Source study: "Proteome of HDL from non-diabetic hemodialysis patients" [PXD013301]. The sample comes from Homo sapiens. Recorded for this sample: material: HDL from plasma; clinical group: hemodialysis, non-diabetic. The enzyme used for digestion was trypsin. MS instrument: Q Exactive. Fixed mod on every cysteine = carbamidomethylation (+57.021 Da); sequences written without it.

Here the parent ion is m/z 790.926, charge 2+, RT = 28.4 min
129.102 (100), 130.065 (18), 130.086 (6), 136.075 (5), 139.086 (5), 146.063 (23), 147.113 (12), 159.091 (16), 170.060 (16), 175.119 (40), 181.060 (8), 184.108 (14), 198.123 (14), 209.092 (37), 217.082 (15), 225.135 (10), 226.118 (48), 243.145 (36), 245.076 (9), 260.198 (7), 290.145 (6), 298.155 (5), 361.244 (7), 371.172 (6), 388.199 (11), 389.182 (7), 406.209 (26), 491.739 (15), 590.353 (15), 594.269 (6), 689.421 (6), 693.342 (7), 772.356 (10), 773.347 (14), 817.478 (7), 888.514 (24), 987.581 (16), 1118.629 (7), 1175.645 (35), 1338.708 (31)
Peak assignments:
147.113  y1
260.198  y2
361.244  y3
590.353  y5
689.421  y6
817.478  y7
888.514  y8
987.581  y9
1118.629  y10
1175.645  y11
1338.708  y12
243.145  b2
406.209  b3
594.269  b5
693.342  b6
129.102  y1-H2O
130.086  y1-NH3
225.135  b2-H2O
226.118  b2-NH3
388.199  b3-H2O
389.182  b3-NH3
136.075  imm. Y
Putative IDs:
1) NKYGMVAQVTQTLK (confidence 0.99)
Mods: none; Formula: C69H117N19O21S; Monoisotopic mass: 1579.8392 Da; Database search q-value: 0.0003; From protein: Apolipoprotein B-100 (APOB, P04114); Residues whose order the peaks leave open: N1-K2, T10-Q11